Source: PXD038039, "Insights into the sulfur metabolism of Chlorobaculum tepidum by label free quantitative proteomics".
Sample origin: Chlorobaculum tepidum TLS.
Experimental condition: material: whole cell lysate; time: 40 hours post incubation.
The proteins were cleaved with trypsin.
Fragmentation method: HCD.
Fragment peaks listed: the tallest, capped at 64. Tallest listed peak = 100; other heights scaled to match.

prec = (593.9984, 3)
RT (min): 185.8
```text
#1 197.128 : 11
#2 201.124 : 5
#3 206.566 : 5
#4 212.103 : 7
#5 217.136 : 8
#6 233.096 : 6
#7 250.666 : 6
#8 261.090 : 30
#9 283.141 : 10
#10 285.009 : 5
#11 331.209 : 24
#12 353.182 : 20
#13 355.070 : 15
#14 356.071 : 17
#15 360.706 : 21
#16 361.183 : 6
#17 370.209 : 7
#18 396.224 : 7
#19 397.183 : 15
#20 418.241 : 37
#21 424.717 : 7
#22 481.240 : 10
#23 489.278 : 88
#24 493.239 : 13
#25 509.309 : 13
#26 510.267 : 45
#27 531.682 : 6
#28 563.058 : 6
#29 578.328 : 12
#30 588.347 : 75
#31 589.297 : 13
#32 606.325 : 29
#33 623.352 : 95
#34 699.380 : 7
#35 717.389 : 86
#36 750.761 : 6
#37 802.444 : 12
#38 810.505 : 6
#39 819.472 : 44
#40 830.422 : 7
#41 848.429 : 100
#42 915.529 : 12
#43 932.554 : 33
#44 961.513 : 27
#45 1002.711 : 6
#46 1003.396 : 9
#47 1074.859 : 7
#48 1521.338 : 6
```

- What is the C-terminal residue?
  Arginine, i.e. R.

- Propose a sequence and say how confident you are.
  NPANLLPVIMEVASGVR
ID confidence: confident, 99%

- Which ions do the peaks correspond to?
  [(197.13, "PV internal"), (212.10, "b2"), (233.10, "ME-CO internal"), (261.09, "ME internal"), (283.14, "b3"), (331.21, "y3"), (396.22, "PANL internal"), (397.18, "b4"), (418.24, "y4"), (424.72, "y8^2+"), (489.28, "y5"), (493.24, "b5-NH3"), (509.31, "PANLL internal"), (510.27, "b5"), (588.35, "y6"), (606.33, "b6-NH3"), (623.35, "b6"), (699.38, "y7-H2O"), (717.39, "y7"), (802.44, "b8-NH3"), (819.47, "b8"), (830.42, "y8-H2O"), (848.43, "y8"), (915.53, "b9-NH3"), (932.55, "b9"), (961.51, "y9")]

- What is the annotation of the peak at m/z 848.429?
  The ion y8 accounts for m/z 848.429: the last 8 residues (MEVASGVR), charge 1+.

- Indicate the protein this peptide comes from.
  UDP-glucose 4-epimerase (galE, Q8KGE4), residues 185 to 201.